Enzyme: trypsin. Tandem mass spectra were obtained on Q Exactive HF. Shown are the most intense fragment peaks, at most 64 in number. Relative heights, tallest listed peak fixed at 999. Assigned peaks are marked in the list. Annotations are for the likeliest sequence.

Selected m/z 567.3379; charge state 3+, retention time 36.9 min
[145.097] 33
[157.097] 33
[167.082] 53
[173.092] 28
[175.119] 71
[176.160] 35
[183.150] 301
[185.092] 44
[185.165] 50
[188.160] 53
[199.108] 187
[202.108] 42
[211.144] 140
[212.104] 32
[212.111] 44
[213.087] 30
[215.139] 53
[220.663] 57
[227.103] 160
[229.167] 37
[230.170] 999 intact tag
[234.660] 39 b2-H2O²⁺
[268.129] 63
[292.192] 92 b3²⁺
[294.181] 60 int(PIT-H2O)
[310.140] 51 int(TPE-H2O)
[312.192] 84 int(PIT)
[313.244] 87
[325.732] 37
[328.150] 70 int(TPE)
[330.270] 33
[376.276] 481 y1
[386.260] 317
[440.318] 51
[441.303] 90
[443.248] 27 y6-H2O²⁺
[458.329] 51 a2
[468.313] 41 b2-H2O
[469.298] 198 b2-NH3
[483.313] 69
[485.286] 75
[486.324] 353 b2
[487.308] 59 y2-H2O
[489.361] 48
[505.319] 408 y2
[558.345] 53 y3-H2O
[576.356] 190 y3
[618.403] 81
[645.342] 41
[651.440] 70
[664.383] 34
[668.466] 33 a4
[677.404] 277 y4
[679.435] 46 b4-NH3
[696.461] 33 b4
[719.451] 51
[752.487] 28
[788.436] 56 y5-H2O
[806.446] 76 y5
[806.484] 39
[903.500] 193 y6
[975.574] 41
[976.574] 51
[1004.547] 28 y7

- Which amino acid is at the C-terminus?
  The residue is lysine (K).

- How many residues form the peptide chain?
  The peptide is 11 residues long.

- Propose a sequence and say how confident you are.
  QK[TMT6plex]PITPETAEK[TMT6plex]
P(correct): 0.99
Runners-up: none found

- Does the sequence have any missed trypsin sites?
  It has none.